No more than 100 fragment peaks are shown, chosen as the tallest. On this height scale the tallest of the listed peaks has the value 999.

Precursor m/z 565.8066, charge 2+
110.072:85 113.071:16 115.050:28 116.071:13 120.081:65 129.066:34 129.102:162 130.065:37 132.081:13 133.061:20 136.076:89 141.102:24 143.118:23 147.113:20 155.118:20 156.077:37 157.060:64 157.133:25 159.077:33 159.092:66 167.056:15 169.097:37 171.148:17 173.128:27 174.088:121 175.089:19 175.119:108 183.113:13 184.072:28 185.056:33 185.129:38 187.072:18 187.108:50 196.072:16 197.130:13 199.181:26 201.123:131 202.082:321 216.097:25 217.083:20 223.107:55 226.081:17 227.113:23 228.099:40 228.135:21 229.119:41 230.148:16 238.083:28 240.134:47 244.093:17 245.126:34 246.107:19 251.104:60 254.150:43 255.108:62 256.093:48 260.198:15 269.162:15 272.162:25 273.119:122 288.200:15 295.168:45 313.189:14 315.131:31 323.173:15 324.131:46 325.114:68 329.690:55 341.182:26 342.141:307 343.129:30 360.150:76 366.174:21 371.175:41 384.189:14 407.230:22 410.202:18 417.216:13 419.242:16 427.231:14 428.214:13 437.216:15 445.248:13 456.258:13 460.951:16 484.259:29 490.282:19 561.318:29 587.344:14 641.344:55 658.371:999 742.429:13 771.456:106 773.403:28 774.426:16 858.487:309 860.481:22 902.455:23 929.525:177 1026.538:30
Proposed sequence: NSASIPAAMLR, very high, 99%
Modified residues: none
Formula: C47H83N15O15S
Calculated mass: 1129.5914 Da
Explained intensity: 65%
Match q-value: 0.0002
Residues whose order the peaks leave open: N1-S2
Interpreted peaks: internal-PA-CO = 141.102 | internal-SA = 159.077 | internal-PA = 169.097 | internal-SI-CO = 173.128 | a2 = 174.088 | y1 = 175.119 | internal-SI-H2O = 183.113 | b2-H2O = 184.072 | b2-NH3 = 185.056 | internal-SI = 201.123 | b2 = 202.082 | internal-SAS-H2O = 228.099 | internal-PAA = 240.134 | a3 = 245.126 | internal-SAS = 246.107 | internal-ASI-H2O = 254.150 | b3-H2O = 255.108 | b3-NH3 = 256.093 | internal-ASI = 272.162 | b3 = 273.119 | y2 = 288.200 | y6++ = 329.690 | b4-H2O = 342.141 | b4-NH3 = 343.129 | b4 = 360.150 | internal-PAAM = 371.175 | y3 = 419.242 | y9-H2O++ = 456.258 | internal-PAAML = 484.259 | y4 = 490.282 | y5 = 561.318 | y6-NH3 = 641.344 | y6 = 658.371 | y7 = 771.456 | y8 = 858.487 | y9 = 929.525

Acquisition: The protease used was trypsin. Spectra from Q Exactive, fragmentation method HCD.